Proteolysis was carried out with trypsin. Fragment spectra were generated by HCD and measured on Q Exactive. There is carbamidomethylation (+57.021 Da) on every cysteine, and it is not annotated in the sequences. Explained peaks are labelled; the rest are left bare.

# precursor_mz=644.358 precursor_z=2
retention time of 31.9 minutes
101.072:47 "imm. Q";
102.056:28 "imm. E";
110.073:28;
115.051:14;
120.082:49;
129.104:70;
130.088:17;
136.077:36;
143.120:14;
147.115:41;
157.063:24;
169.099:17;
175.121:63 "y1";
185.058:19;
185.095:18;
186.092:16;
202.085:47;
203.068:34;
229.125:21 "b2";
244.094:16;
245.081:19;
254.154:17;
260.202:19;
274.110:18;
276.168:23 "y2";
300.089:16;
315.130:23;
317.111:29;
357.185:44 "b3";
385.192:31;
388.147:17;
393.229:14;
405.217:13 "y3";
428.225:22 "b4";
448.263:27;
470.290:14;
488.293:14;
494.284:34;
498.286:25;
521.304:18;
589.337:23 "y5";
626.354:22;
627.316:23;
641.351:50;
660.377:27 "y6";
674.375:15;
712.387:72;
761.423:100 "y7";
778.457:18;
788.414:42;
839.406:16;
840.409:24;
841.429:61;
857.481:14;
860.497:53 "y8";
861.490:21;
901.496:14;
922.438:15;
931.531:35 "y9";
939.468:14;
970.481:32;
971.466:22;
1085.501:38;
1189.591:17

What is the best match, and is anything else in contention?
IDQAVTAALETR, 99%

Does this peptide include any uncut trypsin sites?
Missed sites: 0.